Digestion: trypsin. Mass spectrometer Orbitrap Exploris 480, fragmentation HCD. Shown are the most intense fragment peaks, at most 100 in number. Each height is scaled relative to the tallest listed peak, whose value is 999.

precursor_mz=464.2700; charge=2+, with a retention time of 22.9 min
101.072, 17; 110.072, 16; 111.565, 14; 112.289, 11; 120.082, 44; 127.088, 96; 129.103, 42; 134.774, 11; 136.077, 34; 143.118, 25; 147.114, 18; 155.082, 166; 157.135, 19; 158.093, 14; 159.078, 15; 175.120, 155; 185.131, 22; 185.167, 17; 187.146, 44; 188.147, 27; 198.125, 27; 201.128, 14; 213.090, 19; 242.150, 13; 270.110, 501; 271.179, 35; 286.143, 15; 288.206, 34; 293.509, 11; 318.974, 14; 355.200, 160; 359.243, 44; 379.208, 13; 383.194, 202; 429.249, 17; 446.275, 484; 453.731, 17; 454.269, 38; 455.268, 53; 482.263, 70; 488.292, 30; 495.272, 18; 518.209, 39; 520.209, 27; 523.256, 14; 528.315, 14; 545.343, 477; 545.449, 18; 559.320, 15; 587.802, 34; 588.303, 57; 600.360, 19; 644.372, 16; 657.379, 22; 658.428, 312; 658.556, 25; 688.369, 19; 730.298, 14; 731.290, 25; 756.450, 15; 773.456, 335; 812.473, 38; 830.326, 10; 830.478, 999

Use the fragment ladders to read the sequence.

The neutral mass of the precursor (m/z 464.2700, 2+) is 926.525 Da.

Reading the y ions from the C-terminus, with water plus a proton (19.018) as the start:
y1 175.120: +156.102 = R
y2 288.206: +113.086 = L/I
y3 359.243: +71.037 = A
y4 446.275: +87.032 = S
y5 545.343: +99.068 = V
y6 658.428: +113.085 = L/I
y7 773.456: +115.028 = D
y8 830.478: +57.022 = G
Whole peptide (MH+) minus the last y ion: 97.05 = P

From the N-terminus, the b series, with one proton (1.007) as its origin:
b2 155.082: +154.075 = a gap (could be G + P, in either order)
b3 270.110: +115.028 = D
b4 383.194: +113.084 = L/I
b5 482.263: +99.069 = V

The spectrum is assigned to PGDLVSAIR, calculated mass 926.519 Da. Note that the steps do not separate L from I.

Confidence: confident
Peak assignments: 127.09 (a2+), 155.08 (b2+), 157.14 (internal-AI-CO), 158.09 (y1-NH3+), 159.08 (internal-SA), 175.12 (y1+), 185.13 (internal-AI), 270.11 (b3+), 271.18 (y2-NH3+), 286.14 (internal-GDL), 288.21 (y2+), 355.20 (a4+), 359.24 (y3+), 383.19 (b4+), 429.25 (y4-NH3+), 446.28 (y4+), 454.27 (a5+), 455.27 (precursor-H2O++), 482.26 (b5+), 528.32 (y5-NH3+), 545.34 (y5+), 658.43 (y6+), 773.46 (y7+), 812.47 (y8-H2O+), 830.48 (y8+)